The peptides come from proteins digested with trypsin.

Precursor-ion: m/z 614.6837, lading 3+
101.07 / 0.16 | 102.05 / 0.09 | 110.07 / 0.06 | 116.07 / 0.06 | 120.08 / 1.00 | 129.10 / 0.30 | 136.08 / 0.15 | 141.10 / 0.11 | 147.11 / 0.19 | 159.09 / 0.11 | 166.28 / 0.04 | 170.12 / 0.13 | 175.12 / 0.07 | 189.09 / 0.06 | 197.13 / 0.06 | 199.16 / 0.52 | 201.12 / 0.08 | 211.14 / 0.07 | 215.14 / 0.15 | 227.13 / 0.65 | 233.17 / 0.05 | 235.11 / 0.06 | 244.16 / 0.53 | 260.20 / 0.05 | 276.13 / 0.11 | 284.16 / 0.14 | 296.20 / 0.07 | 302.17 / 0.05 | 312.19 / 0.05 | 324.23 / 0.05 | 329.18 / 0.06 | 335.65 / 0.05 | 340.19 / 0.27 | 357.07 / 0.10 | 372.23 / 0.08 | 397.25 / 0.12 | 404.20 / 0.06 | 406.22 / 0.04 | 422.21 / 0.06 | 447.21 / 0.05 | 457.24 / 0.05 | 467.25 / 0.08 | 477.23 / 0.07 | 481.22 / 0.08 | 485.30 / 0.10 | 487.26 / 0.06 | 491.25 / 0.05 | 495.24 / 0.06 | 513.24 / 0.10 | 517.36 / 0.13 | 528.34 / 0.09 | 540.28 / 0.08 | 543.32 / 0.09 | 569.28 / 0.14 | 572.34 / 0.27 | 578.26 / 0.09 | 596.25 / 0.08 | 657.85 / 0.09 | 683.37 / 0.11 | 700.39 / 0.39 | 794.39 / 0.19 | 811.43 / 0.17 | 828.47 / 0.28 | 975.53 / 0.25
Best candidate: LLTSLPEIFQQSIQPK - 95%
Modified residues: none
Formula: C85H140N20O25
Calculated monoisotopic mass: 1841.0299 Da
Precursor error: -0.3 ppm
Backbone bonds with an ion: 9 of 15
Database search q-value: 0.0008
Precursor neutral mass: 1841.029 Da
Order not fixed by the main ion series: L1-L5, P6-I8
Explained peaks:
  101.07 imm. Q
  120.08 imm. F
  129.10 y(1)-H2O
  147.11 y(1)
  189.09 internal TS
  197.13 internal LT-H2O
  201.12 internal SL
  211.14 internal LP
  215.14 internal LT
  244.16 y(2)
  276.13 internal FQ
  284.16 internal LTS-H2O
  302.17 internal LTS
  329.18 internal QSI
  340.19 internal LPE
  372.23 y(3)
  397.25 b(4)-H2O
  406.22 y(7)-NH3++
  457.24 internal QQSI
  485.30 y(4)
  487.26 internal PEIF
  528.34 b(5)
  572.34 y(5)
  657.85 y(11)++
  683.37 y(6)-NH3
  700.39 y(6)
  811.43 y(7)-NH3
  828.47 y(7)
  975.53 y(8)